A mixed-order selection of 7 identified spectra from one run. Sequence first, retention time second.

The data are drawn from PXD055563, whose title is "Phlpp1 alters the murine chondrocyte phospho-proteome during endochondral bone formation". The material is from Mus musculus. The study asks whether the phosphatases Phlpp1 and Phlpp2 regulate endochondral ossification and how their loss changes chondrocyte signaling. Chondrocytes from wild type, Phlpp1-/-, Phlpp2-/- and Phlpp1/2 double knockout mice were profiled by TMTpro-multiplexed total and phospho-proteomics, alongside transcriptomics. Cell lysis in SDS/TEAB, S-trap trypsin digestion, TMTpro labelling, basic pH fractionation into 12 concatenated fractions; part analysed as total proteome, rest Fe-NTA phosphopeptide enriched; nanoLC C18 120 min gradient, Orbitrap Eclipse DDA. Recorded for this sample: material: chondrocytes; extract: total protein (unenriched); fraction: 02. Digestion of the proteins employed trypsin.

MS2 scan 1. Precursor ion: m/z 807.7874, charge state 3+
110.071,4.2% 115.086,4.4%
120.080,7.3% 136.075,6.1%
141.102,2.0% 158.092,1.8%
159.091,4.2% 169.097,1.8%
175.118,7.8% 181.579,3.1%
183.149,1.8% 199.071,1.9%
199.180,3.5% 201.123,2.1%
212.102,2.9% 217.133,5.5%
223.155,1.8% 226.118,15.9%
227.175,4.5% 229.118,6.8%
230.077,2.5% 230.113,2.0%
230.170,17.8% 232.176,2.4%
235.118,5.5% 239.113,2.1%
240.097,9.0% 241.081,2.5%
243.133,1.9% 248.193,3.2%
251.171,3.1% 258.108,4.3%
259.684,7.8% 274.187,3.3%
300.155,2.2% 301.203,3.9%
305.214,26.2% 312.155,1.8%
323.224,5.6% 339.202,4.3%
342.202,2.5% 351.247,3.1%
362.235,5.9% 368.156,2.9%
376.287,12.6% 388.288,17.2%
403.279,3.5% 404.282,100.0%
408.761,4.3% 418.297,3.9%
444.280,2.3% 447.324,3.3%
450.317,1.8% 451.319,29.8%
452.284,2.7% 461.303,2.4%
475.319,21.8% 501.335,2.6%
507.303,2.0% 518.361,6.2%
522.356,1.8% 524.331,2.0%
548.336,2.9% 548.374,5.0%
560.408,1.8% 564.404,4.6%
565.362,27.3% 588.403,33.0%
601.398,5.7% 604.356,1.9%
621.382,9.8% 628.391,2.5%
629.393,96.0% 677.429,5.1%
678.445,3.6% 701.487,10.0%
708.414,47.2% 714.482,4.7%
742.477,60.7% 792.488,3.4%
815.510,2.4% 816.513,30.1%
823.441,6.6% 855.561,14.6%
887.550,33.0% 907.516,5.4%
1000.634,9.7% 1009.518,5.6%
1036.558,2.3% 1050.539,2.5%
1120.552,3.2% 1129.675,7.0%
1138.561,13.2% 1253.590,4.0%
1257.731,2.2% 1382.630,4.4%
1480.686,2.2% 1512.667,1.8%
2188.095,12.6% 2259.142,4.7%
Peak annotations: 451.319 = y1 +K[TMTpro] | 565.362 = y2 +N | 678.445 = y3 +I | 792.488 = y4 +N | 907.516 = y5 +D | 1036.558 = y6 +E | 362.235 = b1 +[TMTpro]-G | 475.319 = b2 +I | 588.403 = b3 +I | 701.487 = b4 +L | 816.513 = b5 +D | 887.550 = b6 +A | 1000.634 = b7 +L | 1129.675 = b8 +E | 1257.731 = b9 +Q | 548.336 = y2-NH3 | 447.324 = a2 | 560.408 = a3 | 300.155 = int(LDA) | 342.202 = int(ILD) | 305.214 = cleaved tag
Ranking:
- [TMTpro]-GIILDALEQQEDNINK[TMTpro]: 99%
RT (min): 110.5

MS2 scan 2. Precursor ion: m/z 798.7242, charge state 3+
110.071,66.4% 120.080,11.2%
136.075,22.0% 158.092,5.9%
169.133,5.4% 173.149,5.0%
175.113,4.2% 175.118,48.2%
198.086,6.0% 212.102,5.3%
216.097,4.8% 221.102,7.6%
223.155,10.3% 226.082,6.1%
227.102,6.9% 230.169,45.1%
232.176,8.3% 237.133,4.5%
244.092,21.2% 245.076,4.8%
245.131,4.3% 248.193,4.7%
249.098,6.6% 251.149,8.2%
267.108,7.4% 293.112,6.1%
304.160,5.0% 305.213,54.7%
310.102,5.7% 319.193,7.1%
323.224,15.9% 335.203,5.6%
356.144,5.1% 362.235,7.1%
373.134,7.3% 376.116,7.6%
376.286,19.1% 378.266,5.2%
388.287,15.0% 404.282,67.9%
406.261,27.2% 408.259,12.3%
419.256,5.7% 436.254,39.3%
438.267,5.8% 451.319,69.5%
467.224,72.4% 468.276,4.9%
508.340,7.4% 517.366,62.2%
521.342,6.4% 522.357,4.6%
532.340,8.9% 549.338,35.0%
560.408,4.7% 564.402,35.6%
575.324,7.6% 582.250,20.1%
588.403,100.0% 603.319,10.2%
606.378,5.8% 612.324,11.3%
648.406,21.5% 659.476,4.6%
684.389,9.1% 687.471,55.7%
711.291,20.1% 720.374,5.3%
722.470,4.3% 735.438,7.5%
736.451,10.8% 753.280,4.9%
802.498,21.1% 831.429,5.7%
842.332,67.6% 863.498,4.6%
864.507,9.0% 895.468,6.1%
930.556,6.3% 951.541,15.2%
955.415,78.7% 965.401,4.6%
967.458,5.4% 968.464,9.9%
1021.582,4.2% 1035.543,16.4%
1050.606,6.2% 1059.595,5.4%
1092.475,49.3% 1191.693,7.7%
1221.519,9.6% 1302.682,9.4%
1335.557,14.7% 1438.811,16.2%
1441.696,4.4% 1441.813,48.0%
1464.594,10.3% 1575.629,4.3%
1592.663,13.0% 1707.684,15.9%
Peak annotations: 175.118 = y1 +R | 304.160 = y2 +E | 467.224 = y3 +Y | 582.250 = y4 +D | 711.291 = y5 +E | 842.332 = y6 +M | 955.415 = y7 +L | 1092.475 = y8 +H | 1221.519 = y9 +E | 1335.557 = y10 +N | 1464.594 = y11 +E | 1592.663 = y12 +Q | 1707.684 = y13 +N[Deamidated] | 404.282 = b1 +[TMTpro]-V | 517.366 = b2 +L | 588.403 = b3 +A | 687.471 = b4 +V | 802.498 = b5 +N[Deamidated] | 930.556 = b6 +Q | 1059.595 = b7 +E | 1302.682 = b9 +NE | 720.374 = b10^2 +H | 158.092 = y1-NH3 | 1575.629 = y12-NH3 | 376.286 = a1 | 560.408 = a3 | 659.476 = a4 | 216.097 = int(N[Deamidated]Q-CO) | 223.155 = int(HL-CO) | 244.092 = int(N[Deamidated]Q) | 245.076 = int(ED) | 245.131 = int(LM) | 249.098 = int(EH-H2O) | 251.149 = int(HL) | 267.108 = int(EH) | 293.112 = int(YE) | 373.134 = int(N[Deamidated]QE) | 376.116 = int(MED) | 110.071 = imm(H) | 136.075 = imm(Y) | 305.213 = cleaved tag
Ranking:
- [TMTpro]-VLAVN[Deamidated]QENEHLMEDYER: 99%
RT (min): 81.3

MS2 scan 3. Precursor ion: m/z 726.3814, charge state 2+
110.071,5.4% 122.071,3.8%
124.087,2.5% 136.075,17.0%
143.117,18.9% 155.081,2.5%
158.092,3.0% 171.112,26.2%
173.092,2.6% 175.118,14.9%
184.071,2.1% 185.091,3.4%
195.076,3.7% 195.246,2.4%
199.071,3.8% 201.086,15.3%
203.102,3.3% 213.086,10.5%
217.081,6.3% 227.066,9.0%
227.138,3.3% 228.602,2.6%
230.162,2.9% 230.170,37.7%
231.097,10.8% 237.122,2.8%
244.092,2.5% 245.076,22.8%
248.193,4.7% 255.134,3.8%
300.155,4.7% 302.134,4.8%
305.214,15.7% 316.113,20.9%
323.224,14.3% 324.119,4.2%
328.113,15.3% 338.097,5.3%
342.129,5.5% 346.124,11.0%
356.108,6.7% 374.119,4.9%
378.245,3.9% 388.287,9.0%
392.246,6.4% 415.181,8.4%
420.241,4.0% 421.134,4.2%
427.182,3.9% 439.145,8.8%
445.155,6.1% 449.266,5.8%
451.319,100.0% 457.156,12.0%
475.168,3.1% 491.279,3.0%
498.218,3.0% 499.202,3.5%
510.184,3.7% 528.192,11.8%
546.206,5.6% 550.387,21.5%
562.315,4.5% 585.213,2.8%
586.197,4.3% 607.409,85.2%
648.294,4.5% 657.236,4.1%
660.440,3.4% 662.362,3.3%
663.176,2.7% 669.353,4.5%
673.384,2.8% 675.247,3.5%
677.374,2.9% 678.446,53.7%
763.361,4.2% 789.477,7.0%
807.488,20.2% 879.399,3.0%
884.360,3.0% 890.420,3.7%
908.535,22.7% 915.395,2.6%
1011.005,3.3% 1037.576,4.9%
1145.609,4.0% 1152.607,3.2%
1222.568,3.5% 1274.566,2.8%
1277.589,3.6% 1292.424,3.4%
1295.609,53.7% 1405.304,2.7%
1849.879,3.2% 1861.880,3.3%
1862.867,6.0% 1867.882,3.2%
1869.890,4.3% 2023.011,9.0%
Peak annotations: 451.319 = y1 +K[TMTpro] | 550.387 = y2 +V | 607.409 = y3 +G | 678.446 = y4 +A | 807.488 = y5 +E | 908.535 = y6 +T | 1037.576 = y7 +E | 1152.607 = y8 +D | 171.112 = b2 +VA | 300.155 = b3 +E | 415.181 = b4 +D | 789.477 = y5-H2O | 884.360 = b9-H2O | 143.117 = a2 | 302.134 = int(TEA) | 316.113 = int(AED) | 328.113 = int(DET-H2O) | 346.124 = int(DET) | 356.108 = int(EDE-H2O) | 374.119 = int(EDE) | 445.155 = int(AEDE) | 475.168 = int(EDET) | 305.214 = cleaved tag
Ranking:
- VAEDETEAGVK[TMTpro]: 99%
RT (min): 37.8

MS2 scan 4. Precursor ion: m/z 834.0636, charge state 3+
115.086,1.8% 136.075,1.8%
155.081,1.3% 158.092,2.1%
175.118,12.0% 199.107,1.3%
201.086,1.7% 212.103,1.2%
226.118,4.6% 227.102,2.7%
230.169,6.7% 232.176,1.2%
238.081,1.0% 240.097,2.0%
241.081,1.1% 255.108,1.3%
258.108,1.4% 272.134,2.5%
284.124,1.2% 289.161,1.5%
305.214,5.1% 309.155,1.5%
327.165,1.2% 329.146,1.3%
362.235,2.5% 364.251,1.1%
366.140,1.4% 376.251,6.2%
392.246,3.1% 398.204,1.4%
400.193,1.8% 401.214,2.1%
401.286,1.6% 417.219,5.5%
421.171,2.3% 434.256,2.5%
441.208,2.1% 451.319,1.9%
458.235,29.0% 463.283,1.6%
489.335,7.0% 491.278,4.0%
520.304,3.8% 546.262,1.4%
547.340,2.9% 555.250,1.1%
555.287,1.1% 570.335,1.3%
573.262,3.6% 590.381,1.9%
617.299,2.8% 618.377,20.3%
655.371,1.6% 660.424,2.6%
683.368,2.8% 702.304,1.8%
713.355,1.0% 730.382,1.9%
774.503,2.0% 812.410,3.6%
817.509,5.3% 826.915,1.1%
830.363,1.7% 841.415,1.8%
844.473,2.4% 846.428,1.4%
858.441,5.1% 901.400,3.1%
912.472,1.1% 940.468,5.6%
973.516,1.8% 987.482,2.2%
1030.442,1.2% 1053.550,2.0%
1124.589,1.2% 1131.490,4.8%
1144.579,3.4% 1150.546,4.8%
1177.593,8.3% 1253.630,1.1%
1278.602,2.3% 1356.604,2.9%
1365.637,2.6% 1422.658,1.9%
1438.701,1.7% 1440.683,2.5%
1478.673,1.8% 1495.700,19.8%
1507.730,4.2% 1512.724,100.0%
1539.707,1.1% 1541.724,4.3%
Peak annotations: 175.118 = y1 +R | 401.214 = y3 +PE | 458.235 = y4 +G | 573.262 = y5 +N[Deamidated] | 702.304 = y6 +E | 830.363 = y7 +Q | 901.400 = y8 +A | 1030.442 = y9 +E | 1131.490 = y10 +T | 1356.604 = y12 +PQ | 376.251 = b1 +[TMTpro]-A | 489.335 = b2 +L | 618.377 = b3 +E | 844.473 = b5 +PE | 973.516 = b6 +E | 1144.579 = b8 +GN | 158.092 = y1-NH3 | 441.208 = y4-NH3 | 555.250 = y5-H2O | 590.381 = a3 | 284.124 = int(GPE) | 309.155 = int(PQT-H2O) | 327.165 = int(PQT) | 329.146 = int(EAQ) | 305.214 = cleaved tag
Ranking:
- [TMTpro]-ALEPEEGNPQTEAQEN[Deamidated]GPER: 99%
RT (min): 52.7

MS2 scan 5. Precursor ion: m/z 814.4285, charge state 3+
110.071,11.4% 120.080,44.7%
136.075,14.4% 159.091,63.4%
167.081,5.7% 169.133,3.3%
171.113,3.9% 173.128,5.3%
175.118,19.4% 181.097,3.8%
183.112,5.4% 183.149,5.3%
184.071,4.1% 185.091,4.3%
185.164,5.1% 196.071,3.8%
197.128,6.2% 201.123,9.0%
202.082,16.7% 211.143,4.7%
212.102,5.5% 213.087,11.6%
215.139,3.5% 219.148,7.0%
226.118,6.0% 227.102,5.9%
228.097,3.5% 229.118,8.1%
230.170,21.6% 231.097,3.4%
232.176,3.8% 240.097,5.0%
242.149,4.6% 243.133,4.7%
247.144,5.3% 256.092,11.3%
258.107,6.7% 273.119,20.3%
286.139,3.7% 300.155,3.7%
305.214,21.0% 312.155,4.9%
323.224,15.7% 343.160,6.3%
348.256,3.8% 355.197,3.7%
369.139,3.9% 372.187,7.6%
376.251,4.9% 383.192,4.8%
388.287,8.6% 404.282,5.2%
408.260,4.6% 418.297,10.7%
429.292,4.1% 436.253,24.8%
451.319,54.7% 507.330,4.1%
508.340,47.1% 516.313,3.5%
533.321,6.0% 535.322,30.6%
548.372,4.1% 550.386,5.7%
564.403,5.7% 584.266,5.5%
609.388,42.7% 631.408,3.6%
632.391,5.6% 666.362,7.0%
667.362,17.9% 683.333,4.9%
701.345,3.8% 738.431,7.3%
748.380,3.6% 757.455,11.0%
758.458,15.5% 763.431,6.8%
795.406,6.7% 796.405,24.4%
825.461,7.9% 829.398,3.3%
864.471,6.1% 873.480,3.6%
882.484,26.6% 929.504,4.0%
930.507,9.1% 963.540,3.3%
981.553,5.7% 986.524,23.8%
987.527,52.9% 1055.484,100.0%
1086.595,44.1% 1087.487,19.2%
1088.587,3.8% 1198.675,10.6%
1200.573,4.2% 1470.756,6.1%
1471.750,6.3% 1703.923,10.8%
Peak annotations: 451.319 = y1 +K[TMTpro] | 508.340 = y2 +G | 609.388 = y3 +T | 738.431 = y4 +E | 825.461 = y5 +S | 882.484 = y6 +G | 981.553 = y7 +V | 202.082 = b2 +NS | 273.119 = b3 +A | 372.187 = b4 +V | 701.345 = b7 +ETV | 1087.487 = b10 +EQE | 1200.573 = b11 +L | 864.471 = y6-H2O | 963.540 = y7-H2O | 184.071 = b2-H2O | 256.092 = b3-NH3 | 584.266 = b6-H2O | 683.333 = b7-H2O | 300.155 = int(AVE) | 120.080 = imm(F) | 305.214 = cleaved tag
Ranking:
- NSAVETVEQELLFVGSETGK[TMTpro]: 99%
RT (min): 121.2

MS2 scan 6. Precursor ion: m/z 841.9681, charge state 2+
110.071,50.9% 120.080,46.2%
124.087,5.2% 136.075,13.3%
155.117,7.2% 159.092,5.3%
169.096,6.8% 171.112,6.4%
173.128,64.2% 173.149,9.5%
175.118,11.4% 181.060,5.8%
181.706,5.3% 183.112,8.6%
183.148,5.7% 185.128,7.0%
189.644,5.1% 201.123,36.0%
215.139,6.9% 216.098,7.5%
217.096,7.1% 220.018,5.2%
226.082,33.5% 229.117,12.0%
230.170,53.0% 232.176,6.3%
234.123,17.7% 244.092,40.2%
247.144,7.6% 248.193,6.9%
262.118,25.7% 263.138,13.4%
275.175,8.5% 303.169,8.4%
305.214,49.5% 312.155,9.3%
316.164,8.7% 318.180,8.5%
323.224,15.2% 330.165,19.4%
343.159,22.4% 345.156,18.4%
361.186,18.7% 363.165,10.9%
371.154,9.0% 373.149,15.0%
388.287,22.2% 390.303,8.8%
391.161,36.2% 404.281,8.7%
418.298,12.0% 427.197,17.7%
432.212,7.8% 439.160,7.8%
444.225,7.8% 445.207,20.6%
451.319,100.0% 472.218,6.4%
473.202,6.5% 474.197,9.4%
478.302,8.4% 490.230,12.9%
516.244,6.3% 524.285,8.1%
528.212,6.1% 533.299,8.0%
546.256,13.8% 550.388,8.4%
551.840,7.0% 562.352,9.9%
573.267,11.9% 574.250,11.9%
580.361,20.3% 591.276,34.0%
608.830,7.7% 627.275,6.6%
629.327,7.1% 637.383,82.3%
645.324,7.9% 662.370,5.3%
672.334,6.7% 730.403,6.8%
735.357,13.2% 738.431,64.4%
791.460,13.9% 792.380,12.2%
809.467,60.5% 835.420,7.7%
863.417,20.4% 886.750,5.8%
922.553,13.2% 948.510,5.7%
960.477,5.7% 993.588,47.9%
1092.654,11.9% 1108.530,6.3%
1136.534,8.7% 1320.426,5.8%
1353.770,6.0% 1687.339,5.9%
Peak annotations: 451.319 = y1 +K[TMTpro] | 580.361 = y2 +E | 637.383 = y3 +G | 738.431 = y4 +T | 809.467 = y5 +A | 922.553 = y6 +L | 993.588 = y7 +A | 1092.654 = y8 +V | 1353.770 = y10 +NF | 201.123 = b2 +TV | 330.165 = b3 +E | 591.276 = b5 +NF | 562.352 = y2-H2O | 791.460 = y5-H2O | 183.112 = b2-H2O | 312.155 = b3-H2O | 573.267 = b5-H2O | 574.250 = b5-NH3 | 672.334 = b6-H2O | 173.128 = a2 | 171.112 = int(VA) | 185.128 = int(AL) | 216.098 = int(EN-CO) | 226.082 = int(EN-H2O) | 229.117 = int(VE) | 234.123 = int(NF-CO) | 244.092 = int(EN) | 247.144 = int(FV) | 262.118 = int(NF) | 318.180 = int(FVA) | 343.159 = int(VEN) | 361.186 = int(NFV) | 373.149 = int(ENF-H2O) | 391.161 = int(ENF) | 490.230 = int(VENF) | 120.080 = imm(F) | 305.214 = cleaved tag
Ranking:
- TVENFVALATGEK[TMTpro]: 99%
RT (min): 96.3

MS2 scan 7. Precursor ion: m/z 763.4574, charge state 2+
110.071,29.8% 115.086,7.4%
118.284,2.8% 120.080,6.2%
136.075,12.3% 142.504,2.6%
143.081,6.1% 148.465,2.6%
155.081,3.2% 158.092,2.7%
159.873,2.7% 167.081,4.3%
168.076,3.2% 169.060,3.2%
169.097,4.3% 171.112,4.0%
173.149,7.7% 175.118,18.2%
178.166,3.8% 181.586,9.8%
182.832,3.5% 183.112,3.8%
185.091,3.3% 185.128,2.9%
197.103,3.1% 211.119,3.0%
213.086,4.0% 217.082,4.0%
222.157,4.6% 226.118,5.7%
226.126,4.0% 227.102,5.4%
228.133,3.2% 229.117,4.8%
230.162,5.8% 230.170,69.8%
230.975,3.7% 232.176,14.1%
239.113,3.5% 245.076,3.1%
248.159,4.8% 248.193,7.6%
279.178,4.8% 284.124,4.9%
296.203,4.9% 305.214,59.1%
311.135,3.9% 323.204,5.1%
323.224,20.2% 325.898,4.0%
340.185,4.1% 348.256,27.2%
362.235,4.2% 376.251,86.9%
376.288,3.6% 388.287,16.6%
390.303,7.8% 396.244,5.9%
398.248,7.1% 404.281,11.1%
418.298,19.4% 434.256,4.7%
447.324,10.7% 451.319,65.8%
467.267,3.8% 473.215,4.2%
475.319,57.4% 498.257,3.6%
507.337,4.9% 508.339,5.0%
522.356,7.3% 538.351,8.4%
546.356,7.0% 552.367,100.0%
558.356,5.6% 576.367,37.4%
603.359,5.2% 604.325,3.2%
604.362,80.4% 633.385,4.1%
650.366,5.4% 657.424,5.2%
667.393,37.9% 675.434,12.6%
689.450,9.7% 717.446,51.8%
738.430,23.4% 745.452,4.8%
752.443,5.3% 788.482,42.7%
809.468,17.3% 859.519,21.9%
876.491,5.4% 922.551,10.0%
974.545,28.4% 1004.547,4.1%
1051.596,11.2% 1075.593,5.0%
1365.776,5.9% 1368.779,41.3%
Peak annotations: 451.319 = y1 +K[TMTpro] | 552.367 = y2 +T | 667.393 = y3 +N[Deamidated] | 738.430 = y4 +A | 809.468 = y5 +A | 922.551 = y6 +L | 1051.596 = y7 +E | 376.251 = b1 +[TMTpro]-A | 475.319 = b2 +V | 604.362 = b3 +E | 717.446 = b4 +L | 788.482 = b5 +A | 859.519 = b6 +A | 974.545 = b7 +N[Deamidated] | 1075.593 = b8 +T | 650.366 = y3-NH3 | 348.256 = a1 | 447.324 = a2 | 576.367 = a3 | 689.450 = a4 | 115.086 = int(AA-CO) | 143.081 = int(AA) | 185.128 = int(LA) | 217.082 = int(N[Deamidated]T) | 229.117 = int(VE) | 305.214 = cleaved tag
Ranking:
- [TMTpro]-AVELAAN[Deamidated]TK[TMTpro]: 99%
RT (min): 66.7